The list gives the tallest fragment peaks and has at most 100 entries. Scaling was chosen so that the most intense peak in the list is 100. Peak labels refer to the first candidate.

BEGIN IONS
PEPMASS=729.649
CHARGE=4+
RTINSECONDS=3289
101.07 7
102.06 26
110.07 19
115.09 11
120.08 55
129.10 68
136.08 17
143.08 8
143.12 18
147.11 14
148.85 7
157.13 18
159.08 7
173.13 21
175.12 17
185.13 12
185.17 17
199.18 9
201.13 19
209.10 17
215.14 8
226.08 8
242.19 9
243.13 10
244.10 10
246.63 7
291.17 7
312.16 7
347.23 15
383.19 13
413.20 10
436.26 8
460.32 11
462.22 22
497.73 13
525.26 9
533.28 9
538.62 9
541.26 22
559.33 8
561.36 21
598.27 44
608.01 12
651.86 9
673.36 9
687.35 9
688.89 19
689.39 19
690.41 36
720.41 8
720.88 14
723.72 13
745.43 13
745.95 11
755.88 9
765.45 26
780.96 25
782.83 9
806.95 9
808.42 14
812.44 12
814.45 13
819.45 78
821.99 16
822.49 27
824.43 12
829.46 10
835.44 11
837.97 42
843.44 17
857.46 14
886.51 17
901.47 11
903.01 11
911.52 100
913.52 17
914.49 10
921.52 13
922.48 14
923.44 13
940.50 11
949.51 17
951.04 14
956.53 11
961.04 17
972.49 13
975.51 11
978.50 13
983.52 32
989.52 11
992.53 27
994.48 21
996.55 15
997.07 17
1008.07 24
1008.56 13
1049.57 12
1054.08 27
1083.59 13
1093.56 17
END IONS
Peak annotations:
y1 147.11
y3 347.23
y4 460.32
y5 561.36
y6 690.41
y7 819.45
y14^2 765.45
y15^2 821.99
y16^2 886.51
y17^2 951.04
y18^2 1008.07
b2 242.19
b7 814.45
b8 901.47
b14^3 538.62
b18^2 992.53
y1-18 129.10
y20-17^2 1093.56
b5-18^2 291.17
b17-17^2 940.50
b18-18^2 983.52
imm(E) 102.06
Candidate: IKIDENTSNEEIARVLASIEETLSIK, very strong
Calculated monoisotopic mass: 2914.5499 Da; Explained intensity: 29%; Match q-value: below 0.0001; From protein: Conserved hypothetical archaeal protein (MMP0059, Q6M158); Species: Methanococcus maripaludis; Precursor neutral mass: 2914.567 Da; Order not shown by the fragments: I1-K2, I3-T7, A13-R14, V15-S18, S24-I25

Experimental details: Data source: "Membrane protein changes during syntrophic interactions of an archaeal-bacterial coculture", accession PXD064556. The study covers Nitratidesulfovibrio vulgaris str. Hildenborough and Methanococcus maripaludis S2. Recorded for this sample: material: whole cells; medium: CCMA medium, anaerobic, 37 °C; time: stationary phase. Proteolytic enzyme: trypsin. These are HCD spectra acquired on Orbitrap Exploris 480.